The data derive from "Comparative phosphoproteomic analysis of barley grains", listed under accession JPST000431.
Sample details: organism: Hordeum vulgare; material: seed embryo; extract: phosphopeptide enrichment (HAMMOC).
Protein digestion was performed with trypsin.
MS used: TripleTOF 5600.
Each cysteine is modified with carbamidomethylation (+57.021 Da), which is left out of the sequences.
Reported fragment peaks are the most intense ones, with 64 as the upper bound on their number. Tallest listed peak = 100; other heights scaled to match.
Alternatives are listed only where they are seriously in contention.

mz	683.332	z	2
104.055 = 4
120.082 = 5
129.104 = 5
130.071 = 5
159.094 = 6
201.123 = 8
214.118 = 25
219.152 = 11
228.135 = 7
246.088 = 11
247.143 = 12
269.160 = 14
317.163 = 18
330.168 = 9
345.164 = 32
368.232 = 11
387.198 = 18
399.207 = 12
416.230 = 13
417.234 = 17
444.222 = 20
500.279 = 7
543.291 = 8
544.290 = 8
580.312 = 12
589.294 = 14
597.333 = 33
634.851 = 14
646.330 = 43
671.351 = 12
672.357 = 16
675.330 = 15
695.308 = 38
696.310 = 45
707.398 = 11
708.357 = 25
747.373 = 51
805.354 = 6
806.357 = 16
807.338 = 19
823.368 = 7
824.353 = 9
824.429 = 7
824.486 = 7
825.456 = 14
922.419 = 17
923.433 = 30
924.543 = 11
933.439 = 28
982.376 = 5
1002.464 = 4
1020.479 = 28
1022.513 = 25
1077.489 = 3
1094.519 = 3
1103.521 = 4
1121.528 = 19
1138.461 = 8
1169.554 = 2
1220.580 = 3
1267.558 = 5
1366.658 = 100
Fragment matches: {"y6": 695.308, "y7": 823.368, "b3": 214.118, "b4": 345.164, "b5": 444.222, "b6": 543.291, "b7": 671.351, "y4-H3PO4": 387.198, "y5-H3PO4": 500.279, "y6-H3PO4": 597.333, "y7-H2O": 805.354, "a2": 129.104, "a4": 317.163, "a5": 416.230, "GGM internal": 246.088, "immonium M": 104.055}
Best match: VGGMVVQPLNS(ph)GK
Match probability: 99%
Also possible: -
Formula: C55H97N16O20PS; Matched intensity: 26%; Bond coverage: 5 of 12; Residues whose order the peaks leave open: V1-G3, P8-K13